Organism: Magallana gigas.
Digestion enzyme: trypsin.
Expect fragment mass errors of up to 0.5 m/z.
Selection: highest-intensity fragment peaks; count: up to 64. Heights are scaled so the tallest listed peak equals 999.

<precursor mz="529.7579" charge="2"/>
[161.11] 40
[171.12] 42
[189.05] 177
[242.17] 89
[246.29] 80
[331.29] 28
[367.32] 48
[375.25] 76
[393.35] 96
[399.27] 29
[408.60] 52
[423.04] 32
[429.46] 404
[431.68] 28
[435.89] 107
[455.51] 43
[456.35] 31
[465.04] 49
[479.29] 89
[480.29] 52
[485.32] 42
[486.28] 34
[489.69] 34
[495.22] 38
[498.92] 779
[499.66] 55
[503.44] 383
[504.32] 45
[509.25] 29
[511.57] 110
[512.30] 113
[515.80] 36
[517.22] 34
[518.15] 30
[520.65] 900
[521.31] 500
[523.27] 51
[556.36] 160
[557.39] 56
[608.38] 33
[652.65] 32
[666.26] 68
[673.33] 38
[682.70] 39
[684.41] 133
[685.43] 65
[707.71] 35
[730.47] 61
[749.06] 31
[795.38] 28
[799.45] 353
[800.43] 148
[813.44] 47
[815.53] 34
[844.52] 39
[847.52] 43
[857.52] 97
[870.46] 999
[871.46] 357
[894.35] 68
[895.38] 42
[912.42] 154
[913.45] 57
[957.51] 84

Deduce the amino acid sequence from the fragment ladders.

The 2+ precursor at m/z 529.7579 corresponds to a neutral mass of 1057.501 Da.

y fragments, read from the C-terminus, starting with one water and one proton (19.018):
y2 246.29: +227.27 = a gap that fits A + R, or K/Q + V, or L/I + N (order open)
y3 393.35: +147.06 = F
y4 556.36: +163.01 = Y
y5 684.41: +128.05 = K/Q
y6 799.45: +115.04 = D
y7 870.46: +71.01 = A
y8 957.51: +87.05 = S
MH+ exceeds the last y ion by 101.00, corresponding to T

b ladder (N-terminus first), start = proton (1.007):
b2 189.05: +188.04 = a gap that fits G + M, or S + T (order open)
b ion 503.44: +314.39 = a gap that fits K/Q + W (order open)
b ion 666.26: +162.82 = Y
b ion 813.44: +147.18 = F
b ion 912.42: +98.98 = V
Remaining mass between the last b ion and MH+ - H2O: 128.08 = K/Q

The matching peptide is TSADQYFVK; 1057.508 Da is its calculated mass. The mass differences alone cannot distinguish K from Q.

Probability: 90%
Marked peaks:
  246.29 y2
  393.35 y3
  556.36 y4
  684.41 y5
  799.45 y6
  870.46 y7
  435.89 y7²⁺
  957.51 y8
  479.29 y8²⁺
  189.05 b2
  503.44 b5
  666.26 b6
  813.44 b7
  912.42 b8
  171.12 b2-H2O
  242.17 b3-H2O
  485.32 b5-H2O
  795.38 b7-H2O
  894.35 b8-H2O
  161.11 a2
  520.65 precursor-H2O²⁺
  504.32 b5 M+1
  557.39 y4 M+1
  685.43 y5 M+1
  800.43 y6 M+1
  871.46 y7 M+1
  913.45 b8 M+1